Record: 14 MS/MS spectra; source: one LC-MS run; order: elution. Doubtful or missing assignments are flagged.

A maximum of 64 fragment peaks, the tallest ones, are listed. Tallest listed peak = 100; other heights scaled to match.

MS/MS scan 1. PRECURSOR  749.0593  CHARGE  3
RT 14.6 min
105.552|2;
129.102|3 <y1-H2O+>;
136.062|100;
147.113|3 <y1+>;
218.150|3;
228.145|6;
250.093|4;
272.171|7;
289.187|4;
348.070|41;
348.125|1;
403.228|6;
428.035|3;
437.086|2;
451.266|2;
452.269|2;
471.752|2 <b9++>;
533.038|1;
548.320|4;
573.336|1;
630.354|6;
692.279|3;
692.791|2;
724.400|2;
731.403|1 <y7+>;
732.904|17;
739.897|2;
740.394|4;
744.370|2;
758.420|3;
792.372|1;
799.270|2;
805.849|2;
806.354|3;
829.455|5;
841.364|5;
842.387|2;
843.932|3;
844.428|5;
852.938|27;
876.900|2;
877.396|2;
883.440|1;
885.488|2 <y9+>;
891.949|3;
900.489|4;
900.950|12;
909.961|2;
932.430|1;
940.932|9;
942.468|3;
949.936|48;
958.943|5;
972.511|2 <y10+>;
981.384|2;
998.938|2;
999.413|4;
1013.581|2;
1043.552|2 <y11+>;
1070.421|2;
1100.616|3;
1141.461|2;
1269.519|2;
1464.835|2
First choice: TTKRPSGVDIM(+15.99)ASGPNAGTQLK, 90%
PTMs: oxidation on M11
Precursor mass error: +1.3 ppm
Explained intensity: 4%
Protein match: exo-alpha-sialidase (Amuc_0625, B2UPI5)
Location: 187-208
Order not fixed by the main ion series: T1-D9, I10-M11, G14-P15, N16-L21

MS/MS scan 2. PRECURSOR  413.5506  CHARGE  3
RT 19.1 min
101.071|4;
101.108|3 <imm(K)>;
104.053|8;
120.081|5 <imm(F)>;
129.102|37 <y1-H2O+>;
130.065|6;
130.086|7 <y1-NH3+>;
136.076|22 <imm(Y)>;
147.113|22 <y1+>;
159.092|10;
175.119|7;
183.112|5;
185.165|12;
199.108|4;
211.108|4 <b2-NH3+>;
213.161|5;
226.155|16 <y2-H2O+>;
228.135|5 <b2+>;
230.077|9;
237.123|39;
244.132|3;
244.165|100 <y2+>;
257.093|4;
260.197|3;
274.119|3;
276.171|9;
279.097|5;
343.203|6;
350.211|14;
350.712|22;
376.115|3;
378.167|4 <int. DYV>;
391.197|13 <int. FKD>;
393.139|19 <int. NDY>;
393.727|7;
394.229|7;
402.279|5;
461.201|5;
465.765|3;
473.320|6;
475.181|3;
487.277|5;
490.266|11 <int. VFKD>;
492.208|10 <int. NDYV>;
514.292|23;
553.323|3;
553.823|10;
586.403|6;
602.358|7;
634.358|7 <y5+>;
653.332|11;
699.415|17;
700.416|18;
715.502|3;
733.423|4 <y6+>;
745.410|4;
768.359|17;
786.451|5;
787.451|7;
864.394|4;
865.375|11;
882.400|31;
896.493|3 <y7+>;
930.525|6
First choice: INDYVFKDPK, 99%
PTMs: none
Precursor mass error: -3.5 ppm
Explained intensity: 42%
Protein match: Aminoglycoside phosphotransferase (Amuc_0729, B2UQ31)
Location: 65-74
Order not fixed by the main ion series: I1-N2, F6-D8
Probably mixed in: TYWSPEAVKR [z=3] - y1+ 175.12, y4+ 473.32, y5+ 602.36, y6+ 699.42, y7+ 786.45

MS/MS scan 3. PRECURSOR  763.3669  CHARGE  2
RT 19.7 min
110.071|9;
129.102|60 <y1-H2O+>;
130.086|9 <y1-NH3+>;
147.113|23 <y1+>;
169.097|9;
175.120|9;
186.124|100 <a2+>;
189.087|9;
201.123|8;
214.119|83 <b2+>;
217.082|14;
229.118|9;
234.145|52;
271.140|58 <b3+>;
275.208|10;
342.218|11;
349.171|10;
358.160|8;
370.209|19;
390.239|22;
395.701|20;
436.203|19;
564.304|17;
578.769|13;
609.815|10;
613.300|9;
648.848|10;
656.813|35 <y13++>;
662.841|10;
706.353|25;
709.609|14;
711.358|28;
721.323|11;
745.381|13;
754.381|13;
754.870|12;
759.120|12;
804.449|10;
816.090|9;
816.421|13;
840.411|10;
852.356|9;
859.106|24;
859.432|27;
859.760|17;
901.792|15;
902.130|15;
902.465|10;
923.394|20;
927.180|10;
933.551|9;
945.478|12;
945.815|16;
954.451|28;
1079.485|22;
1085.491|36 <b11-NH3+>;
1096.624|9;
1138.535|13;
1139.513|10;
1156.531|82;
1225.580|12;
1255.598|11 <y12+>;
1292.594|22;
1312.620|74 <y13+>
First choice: VNGTIVECNTAYGGK, 60%

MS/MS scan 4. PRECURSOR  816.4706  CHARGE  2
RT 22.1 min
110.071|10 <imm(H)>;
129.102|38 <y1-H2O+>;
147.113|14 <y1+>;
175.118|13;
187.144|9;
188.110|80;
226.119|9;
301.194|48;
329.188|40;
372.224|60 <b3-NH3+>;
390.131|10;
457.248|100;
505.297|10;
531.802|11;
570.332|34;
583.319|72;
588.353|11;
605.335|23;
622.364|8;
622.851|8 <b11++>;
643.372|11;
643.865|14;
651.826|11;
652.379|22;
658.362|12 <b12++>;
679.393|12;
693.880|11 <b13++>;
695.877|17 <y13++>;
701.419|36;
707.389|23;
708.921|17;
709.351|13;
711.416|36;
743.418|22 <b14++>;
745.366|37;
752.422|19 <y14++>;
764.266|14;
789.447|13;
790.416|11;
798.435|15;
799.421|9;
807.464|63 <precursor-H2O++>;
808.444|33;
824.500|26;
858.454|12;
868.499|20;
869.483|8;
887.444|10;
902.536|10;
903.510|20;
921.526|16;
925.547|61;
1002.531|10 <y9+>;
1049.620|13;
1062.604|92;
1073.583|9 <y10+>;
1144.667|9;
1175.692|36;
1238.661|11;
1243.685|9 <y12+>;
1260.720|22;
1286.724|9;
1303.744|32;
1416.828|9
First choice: KIFGLAHQYSVAAVK, 99%
PTMs: none
Precursor mass error: +4.4 ppm
Explained intensity: 20%
Protein match: Uncharacterized protein (Amuc_1731, B2UMJ3)
Location: 192-206
Order not fixed by the main ion series: G4-L5, H7-V11

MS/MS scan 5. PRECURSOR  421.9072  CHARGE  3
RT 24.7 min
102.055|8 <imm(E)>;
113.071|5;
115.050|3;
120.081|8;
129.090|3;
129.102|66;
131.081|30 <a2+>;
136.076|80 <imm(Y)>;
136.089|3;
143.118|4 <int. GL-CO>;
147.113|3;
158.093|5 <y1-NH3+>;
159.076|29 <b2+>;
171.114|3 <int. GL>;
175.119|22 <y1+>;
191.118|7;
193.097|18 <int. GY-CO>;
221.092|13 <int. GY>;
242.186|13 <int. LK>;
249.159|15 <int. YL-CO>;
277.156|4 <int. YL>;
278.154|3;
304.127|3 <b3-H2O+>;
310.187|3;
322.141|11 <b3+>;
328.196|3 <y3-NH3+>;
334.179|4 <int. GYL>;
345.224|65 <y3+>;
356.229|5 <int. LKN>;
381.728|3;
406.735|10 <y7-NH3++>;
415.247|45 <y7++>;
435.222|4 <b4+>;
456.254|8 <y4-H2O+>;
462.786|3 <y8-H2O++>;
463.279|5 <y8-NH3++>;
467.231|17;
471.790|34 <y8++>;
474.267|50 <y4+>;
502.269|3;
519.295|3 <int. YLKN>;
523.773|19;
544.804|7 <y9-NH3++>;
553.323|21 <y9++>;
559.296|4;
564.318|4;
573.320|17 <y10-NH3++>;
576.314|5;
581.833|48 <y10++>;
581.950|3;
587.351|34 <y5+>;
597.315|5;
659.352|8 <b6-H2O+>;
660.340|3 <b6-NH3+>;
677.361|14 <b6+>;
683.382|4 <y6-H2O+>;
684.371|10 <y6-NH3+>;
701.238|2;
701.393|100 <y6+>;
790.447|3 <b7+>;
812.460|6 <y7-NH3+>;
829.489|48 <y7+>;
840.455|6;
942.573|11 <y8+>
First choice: TGYLKNLEGLR, 99%
PTMs: none
Precursor mass error: +1.2 ppm
Explained intensity: 83%
Protein match: NAD-dependent epimerase/dehydratase (Amuc_0029, B2UL87)
Location: 35-45
Order not fixed by the main ion series: G9-L10

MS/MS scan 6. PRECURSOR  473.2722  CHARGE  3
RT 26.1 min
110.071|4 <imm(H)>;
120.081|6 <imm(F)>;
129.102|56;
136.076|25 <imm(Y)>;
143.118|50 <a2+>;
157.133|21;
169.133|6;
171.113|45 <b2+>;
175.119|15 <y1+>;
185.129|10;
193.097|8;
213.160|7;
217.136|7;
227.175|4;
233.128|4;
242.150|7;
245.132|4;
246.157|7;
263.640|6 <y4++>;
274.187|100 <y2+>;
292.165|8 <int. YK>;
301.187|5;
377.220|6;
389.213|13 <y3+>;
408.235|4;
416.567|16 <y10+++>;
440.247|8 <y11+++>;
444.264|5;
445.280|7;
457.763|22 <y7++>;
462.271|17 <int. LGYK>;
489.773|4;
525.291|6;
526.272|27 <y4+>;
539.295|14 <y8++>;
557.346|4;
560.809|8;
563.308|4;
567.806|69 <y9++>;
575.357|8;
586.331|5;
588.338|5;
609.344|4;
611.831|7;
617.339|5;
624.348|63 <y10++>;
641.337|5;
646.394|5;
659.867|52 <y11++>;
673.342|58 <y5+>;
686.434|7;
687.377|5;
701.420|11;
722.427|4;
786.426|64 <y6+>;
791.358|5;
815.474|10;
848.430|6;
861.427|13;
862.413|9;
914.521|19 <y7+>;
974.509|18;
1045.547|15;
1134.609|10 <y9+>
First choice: VALGYKLFHDVR, 99%
PTMs: none
Precursor mass error: +4.9 ppm
Explained intensity: 68%
Protein match: Cytochrome-c peroxidase (Amuc_1091, B2UR32)
Location: 171-182
Order not fixed by the main ion series: none
Probably mixed in: IAGEVKDFDPAPYFKTPKDAR [z=5] - b2+ 185.13, b3+ 242.15, y2+ 246.16, y5+ 586.33, y6+ 687.38, y7+ 815.47

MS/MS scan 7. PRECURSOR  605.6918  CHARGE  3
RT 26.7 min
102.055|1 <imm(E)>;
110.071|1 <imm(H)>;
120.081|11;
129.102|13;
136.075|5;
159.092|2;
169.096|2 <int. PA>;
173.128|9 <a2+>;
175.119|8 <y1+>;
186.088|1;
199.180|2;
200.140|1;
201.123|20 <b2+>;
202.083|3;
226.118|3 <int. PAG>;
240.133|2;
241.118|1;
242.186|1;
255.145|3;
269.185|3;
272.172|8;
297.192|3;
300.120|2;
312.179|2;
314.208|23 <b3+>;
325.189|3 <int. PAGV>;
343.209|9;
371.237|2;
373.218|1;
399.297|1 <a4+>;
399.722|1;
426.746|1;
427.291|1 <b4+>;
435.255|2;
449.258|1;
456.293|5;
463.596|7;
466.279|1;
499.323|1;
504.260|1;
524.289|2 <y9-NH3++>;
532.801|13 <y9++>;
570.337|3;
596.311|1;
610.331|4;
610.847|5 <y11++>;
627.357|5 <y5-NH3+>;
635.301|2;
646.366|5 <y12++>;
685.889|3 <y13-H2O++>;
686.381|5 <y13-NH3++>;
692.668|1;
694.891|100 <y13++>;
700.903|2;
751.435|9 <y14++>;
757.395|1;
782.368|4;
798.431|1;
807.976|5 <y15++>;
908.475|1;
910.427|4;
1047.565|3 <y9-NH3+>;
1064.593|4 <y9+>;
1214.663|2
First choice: SLLIPAGVPHSVIARER, 90%
PTMs: none
Precursor mass error: +0.5 ppm
Explained intensity: 65%
Protein match: Cupin 2 conserved barrel domain protein (Amuc_0914, B2UQL1)
Location: 84-100
Order not fixed by the main ion series: S1-L2, G7-V8, P9-E16
Probably mixed in: SNVQFMMPTR [z=2] - b2+ 202.08, y3+ 373.22, y4+ 504.26, y5+ 635.30, y6+ 782.37, y7+ 910.43

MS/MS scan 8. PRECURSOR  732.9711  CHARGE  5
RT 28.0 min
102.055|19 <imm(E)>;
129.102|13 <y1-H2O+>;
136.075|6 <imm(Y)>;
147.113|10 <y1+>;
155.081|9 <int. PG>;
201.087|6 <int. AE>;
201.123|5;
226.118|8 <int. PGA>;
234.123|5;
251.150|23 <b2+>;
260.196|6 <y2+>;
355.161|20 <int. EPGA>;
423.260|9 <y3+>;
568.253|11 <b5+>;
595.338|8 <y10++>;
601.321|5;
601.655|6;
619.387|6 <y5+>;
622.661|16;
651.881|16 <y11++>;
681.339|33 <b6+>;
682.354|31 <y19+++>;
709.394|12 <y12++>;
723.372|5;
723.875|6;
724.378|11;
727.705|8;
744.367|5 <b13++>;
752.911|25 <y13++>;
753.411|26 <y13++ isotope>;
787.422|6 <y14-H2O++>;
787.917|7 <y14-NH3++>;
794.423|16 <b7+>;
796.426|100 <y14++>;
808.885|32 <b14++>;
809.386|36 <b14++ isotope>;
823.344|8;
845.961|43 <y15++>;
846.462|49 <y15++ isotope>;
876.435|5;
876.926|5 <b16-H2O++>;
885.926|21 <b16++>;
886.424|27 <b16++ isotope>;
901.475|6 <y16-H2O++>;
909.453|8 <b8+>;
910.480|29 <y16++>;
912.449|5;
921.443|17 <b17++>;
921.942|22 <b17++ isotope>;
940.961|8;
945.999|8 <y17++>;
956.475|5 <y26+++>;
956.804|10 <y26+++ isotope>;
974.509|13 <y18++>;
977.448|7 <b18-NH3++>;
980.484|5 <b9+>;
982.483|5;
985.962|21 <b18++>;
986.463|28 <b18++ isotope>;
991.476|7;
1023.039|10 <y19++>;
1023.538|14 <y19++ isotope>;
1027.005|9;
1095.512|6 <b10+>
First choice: LHGMELIDADKTYEPGAEVSSDLGDRKNPVYLK, 99%
PTMs: none
Precursor mass error: +1.4 ppm
Explained intensity: 88%
Protein match: Sulfatase (Amuc_0451, B2UNH7)
Location: 641-673
Order not fixed by the main ion series: L1-H2, G3-E5, K11-Y13, G24-N28, P29-V30

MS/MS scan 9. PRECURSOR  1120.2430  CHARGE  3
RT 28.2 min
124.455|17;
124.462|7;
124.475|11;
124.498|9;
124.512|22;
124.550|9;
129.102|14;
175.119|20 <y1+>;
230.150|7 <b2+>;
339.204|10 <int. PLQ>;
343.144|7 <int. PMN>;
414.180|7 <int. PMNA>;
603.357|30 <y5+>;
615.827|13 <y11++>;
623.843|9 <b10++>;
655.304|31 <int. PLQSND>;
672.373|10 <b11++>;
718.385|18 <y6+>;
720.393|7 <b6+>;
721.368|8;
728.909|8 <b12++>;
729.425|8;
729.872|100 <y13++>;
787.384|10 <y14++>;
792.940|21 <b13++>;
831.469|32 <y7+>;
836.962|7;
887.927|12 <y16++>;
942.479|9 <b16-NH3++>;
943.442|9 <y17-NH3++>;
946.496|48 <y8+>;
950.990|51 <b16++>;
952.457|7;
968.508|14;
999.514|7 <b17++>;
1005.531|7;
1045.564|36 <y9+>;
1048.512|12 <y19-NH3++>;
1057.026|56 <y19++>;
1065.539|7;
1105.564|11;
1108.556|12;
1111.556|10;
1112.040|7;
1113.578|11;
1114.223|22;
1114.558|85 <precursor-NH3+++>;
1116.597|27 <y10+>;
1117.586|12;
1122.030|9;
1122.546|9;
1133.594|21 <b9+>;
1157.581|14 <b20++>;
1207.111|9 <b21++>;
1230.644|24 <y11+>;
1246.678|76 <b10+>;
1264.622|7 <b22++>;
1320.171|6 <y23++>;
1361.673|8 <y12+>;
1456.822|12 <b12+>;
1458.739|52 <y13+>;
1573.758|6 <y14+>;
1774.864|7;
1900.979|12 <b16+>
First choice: TKDYVIRQELPLQSNDPMNAVDLDTAQKR, 99%
PTMs: none
Precursor mass error: +2.5 ppm
Explained intensity: 79%
Protein match: Outer membrane protein assembly factor BamA (Amuc_1053, B2UQZ4)
Location: 410-438
Order not fixed by the main ion series: T1-K2, D3-I6, R7-E9, S14-N15, T25-K28

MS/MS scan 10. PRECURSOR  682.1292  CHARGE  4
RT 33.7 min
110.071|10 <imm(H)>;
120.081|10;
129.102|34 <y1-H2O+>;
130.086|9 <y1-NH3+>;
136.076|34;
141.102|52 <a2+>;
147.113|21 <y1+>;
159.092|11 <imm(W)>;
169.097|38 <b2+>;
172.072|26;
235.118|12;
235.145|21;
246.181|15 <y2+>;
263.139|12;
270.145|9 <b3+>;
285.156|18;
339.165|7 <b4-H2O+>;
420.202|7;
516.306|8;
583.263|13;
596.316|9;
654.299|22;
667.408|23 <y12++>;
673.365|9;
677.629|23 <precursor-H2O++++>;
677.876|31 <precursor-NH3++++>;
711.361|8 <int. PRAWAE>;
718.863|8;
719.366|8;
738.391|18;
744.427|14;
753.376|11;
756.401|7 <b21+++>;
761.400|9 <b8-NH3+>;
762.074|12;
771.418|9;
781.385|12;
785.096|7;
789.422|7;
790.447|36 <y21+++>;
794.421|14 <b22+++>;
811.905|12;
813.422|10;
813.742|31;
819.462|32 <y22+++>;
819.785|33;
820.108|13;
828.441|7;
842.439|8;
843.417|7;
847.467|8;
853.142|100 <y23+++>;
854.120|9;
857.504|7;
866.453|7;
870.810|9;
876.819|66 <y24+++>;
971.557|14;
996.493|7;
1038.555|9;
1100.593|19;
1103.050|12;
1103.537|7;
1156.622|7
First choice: PATSPPRAWAEIDLGAIRHNLNVVK, 90%
PTMs: none
Precursor mass error: +2.0 ppm
Explained intensity: 50%
Protein match: Alanine racemase (Amuc_2011, B2UP50)
Location: 2-26
Order not fixed by the main ion series: P5-D13, L14-L21
Probably mixed in: NGIPHEGMYTKQELKELVAYCAAR [z=4] - b2+ 172.07, b3+ 285.16, y4+ 420.20, y5+ 583.26, y6+ 654.30, y7+ 753.38, y8+ 866.45

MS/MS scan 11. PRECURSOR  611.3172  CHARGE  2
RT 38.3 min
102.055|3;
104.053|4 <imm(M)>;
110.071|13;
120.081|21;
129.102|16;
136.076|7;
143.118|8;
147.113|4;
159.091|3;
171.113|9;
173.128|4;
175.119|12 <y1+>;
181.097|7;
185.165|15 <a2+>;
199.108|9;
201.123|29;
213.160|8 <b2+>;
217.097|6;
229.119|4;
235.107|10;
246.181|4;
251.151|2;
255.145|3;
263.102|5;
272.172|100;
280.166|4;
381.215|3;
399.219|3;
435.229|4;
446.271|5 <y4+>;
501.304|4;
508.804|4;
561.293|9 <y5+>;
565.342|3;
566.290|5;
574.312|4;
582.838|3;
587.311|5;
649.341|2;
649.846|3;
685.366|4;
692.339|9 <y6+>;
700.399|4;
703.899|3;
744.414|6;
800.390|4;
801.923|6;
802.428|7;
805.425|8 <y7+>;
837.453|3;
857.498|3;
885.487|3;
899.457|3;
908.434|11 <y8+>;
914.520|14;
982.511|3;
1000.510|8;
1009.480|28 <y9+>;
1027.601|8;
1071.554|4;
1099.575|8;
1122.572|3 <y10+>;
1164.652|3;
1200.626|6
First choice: VLTCLMDALSR, 90%
PTMs: none
Precursor mass error: -4.8 ppm
Explained intensity: 21%
Protein match: Glycosyl transferase group 1 (Amuc_2084, B2UPC2)
Location: 19-29
Order not fixed by the main ion series: A8-S10
Probably mixed in: FDPTVTVSFHLTVDPR [z=3] - b2+ 263.10, y2+ 272.17, y5+ 587.31, y6+ 700.40, y7+ 837.45, y9+ 1071.55

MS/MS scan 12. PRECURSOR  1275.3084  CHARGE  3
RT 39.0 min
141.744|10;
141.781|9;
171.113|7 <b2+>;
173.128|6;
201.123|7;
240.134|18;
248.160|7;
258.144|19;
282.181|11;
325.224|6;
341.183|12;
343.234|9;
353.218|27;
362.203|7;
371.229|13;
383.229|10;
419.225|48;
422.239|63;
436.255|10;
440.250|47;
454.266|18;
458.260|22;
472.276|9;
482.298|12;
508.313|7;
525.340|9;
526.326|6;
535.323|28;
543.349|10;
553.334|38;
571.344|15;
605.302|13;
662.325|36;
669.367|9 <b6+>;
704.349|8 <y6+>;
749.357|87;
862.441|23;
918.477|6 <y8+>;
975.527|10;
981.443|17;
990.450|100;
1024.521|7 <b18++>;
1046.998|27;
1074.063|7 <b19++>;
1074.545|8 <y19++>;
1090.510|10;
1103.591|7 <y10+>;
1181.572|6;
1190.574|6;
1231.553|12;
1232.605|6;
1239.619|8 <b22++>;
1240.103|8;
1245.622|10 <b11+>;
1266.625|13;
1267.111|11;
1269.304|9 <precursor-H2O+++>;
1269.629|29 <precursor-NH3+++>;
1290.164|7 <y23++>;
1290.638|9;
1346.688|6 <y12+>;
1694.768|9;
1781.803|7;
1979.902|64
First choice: LGQRVDSFNIDAFVNGKWVCIDNEGKTIGNQVMR, 90%
PTMs: none
Precursor mass error: +2.6 ppm
Explained intensity: 11%
Protein match: alpha-L-fucosidase (Amuc_0392, B2UNB9)
Location: 432-465
Order not fixed by the main ion series: L1-G2, Q3-D6, S7-D11, A12-N15, G16-W18, C20-D22, N23-E24, G25-K26, T27-I28, G29-R34

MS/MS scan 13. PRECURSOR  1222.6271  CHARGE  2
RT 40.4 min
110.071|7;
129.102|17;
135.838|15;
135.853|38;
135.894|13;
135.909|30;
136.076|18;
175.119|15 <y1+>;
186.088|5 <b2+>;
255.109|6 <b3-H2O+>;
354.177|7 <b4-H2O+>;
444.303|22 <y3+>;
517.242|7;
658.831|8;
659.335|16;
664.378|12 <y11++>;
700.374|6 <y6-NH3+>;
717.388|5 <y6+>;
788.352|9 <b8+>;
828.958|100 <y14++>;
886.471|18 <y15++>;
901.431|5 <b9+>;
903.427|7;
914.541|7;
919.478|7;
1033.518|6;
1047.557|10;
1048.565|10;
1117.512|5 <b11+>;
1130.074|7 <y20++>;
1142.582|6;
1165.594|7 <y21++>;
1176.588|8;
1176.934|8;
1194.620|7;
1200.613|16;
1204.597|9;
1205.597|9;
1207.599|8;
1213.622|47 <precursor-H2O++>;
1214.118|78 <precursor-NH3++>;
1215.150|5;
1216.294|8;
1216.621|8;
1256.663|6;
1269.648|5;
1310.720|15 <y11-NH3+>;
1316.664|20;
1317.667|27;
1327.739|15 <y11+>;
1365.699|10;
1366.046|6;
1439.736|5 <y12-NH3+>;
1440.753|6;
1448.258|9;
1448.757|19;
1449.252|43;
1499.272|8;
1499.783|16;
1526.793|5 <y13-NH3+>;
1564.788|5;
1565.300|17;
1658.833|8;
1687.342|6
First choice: NASVTAEDISEPLTWISADRIR, 90%
PTMs: none
Precursor mass error: +2.2 ppm
Explained intensity: 43%
Protein match: Organic solvent tolerance protein OstA-like protein (Amuc_1439, B2UKY8)
Location: 179-200
Order not fixed by the main ion series: S3-E7, S10-E11, P12-I16, S17-D19, R20-I21

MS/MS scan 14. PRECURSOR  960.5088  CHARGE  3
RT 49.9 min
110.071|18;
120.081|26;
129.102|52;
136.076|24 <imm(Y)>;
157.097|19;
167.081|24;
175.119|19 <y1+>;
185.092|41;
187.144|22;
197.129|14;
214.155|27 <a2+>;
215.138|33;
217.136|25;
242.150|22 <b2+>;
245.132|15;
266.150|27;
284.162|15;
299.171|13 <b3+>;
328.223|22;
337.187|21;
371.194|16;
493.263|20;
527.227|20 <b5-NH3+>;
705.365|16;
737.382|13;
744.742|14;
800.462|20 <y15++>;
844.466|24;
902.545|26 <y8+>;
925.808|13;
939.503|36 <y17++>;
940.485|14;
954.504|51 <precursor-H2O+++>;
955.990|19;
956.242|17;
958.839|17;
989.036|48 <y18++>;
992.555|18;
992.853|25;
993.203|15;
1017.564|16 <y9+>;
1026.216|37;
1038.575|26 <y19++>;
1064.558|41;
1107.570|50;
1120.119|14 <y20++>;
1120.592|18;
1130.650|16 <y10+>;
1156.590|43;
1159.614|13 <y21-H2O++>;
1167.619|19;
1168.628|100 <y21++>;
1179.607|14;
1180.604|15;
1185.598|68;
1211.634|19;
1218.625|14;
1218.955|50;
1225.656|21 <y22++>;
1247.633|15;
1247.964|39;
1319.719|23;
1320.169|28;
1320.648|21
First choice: QLGMNPYVVYDGLEGLIDGKIKEATR, 99%
PTMs: none
Precursor mass error: +5.1 ppm
Explained intensity: 31%
Protein match: 6-phosphofructokinase (Amuc_0210, B2UMA5)
Location: 29-54
Order not fixed by the main ion series: Q1-L2, Y10-D11, G12-L16, G19-T25

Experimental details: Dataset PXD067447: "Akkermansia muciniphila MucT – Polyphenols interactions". Sample species: Akkermansia muciniphila ATCC BAA-835. The sample: strain: MucT (ATCC BAA-835); material: cells; medium: basal medium; treatment: vehicle control; time: 21 h. The digesting enzyme was trypsin. Spectra were recorded on Orbitrap Exploris 480 using HCD fragmentation.